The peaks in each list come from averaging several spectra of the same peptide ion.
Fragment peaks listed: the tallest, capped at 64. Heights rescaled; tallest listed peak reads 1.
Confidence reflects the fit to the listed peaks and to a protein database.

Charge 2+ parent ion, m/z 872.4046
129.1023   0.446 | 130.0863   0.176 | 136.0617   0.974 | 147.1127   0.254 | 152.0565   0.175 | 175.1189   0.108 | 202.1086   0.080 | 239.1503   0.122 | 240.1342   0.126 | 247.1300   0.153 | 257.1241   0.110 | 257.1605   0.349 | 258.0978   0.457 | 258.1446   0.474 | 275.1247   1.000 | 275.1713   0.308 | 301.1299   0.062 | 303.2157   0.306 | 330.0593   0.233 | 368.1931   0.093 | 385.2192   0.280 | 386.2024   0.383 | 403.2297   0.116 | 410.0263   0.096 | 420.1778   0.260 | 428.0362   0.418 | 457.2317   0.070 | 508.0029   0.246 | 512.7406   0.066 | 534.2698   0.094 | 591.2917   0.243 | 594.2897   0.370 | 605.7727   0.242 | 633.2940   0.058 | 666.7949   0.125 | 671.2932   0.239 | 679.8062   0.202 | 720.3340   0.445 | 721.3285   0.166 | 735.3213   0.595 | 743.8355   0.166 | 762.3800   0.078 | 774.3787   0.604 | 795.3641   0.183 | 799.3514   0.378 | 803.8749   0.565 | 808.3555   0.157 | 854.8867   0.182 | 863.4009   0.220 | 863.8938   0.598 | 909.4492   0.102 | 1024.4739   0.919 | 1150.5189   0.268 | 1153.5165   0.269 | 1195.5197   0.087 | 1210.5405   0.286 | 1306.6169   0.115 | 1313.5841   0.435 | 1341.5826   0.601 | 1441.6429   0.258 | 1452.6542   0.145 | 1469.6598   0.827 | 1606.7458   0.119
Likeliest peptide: HHYRPAFDEGMQQK (99%)
PTMs: none; Chemical formula: C76H110N24O22S; Protein's organism: Escherichia coli; Residues whose order the peaks leave open: P5-A6
Labelled peaks: y1-H2O+ = 129.1023; y1-NH3+ = 130.0863; y1+ = 147.1127; a2+ = 247.1300; internal QQ = 257.1241; y2-H2O+ = 257.1605; y2-NH3+ = 258.1446; b2+ = 275.1247; y2+ = 275.1713; internal HY = 301.1299; y3-H2O+ = 385.2192; y3-NH3+ = 386.2024; y3+ = 403.2297; b3-H2O+ = 420.1778; internal HYR = 457.2317; b8++ = 512.7406; y4+ = 534.2698; y5+ = 591.2917; b4+ = 594.2897; b10++ = 605.7727; b11++ = 671.2932; y6+ = 720.3340; y6+ isotope = 721.3285; b12++ = 735.3213; b6+ = 762.3800; y13-NH3++ = 795.3641; b13++ = 799.3514; y13++ = 803.8749; precursor-H2O++ = 863.4009; precursor-NH3++ = 863.8938; b7+ = 909.4492; b8+ = 1024.4739; y10+ = 1150.5189; b9+ = 1153.5165; b10+ = 1210.5405; y11+ = 1306.6169; a11+ = 1313.5841; b11+ = 1341.5826; y13+ = 1606.7458

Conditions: Sample source (organism): Escherichia coli. Peptides were fragmented with HCD.